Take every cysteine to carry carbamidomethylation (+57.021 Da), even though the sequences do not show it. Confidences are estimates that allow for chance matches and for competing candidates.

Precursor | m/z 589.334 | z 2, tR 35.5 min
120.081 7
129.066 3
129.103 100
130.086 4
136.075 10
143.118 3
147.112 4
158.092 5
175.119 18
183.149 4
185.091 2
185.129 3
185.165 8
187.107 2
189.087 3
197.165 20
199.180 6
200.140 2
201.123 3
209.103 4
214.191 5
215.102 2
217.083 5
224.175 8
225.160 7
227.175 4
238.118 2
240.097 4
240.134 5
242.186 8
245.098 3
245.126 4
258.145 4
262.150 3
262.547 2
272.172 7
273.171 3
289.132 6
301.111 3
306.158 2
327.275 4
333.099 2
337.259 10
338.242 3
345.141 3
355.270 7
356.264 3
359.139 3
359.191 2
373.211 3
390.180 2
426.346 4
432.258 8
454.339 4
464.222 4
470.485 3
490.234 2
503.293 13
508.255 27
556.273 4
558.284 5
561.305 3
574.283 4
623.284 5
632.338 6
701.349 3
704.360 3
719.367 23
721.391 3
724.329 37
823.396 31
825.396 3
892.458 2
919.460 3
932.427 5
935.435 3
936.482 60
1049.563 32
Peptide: KLLVTDTTMR, 99%
PTMs: none
Cleavages seen: 8 of 9
Observed mass: 1176.653 Da
Residues whose order the peaks leave open: none
Peak labels:
y8	936.48
y6	724.33
y9	1049.56
y7	823.40
y4	508.26
y1	175.12
b3-H2O	337.26
b2-H2O	224.18
b2	242.19
b2-NH3	225.16
b3	355.27
internal LL-CO	199.18
y2-NH3	289.13
y1-NH3	158.09
a2	214.19
y5	623.28
internal TD	217.08
internal LL	227.18
b4	454.34
a3	327.28
a4	426.35
b3-NH3	338.24
internal VT	201.12
y8-NH3	919.46
internal TD-CO	189.09
y2	306.16
y3-NH3	390.18
Probable co-eluting peptide: KETNTPM[Oxidation]NISEAGISR (3+, m/z 588.62): b2 258.15, y2 262.15, b3 359.19, y4 432.26, y5 503.29, b5 574.28, y6 632.34, y7 719.37

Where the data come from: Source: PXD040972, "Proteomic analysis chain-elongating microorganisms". Cell pellets lysed by bead beating in TEAB/NaDOC/B-PER, TCA precipitation, reduction, alkylation, trypsin digestion, HLB SPE; nanoLC C18 (EASY-nLC 1200) with Q Exactive Plus Orbitrap, DDA top 10, label-free quantification. Experimental condition: organism: Clostridium kluyveri-dominated enrichment culture; material: cell pellet; medium: mineral medium. Protease: trypsin. Fragmentation was carried out by HCD.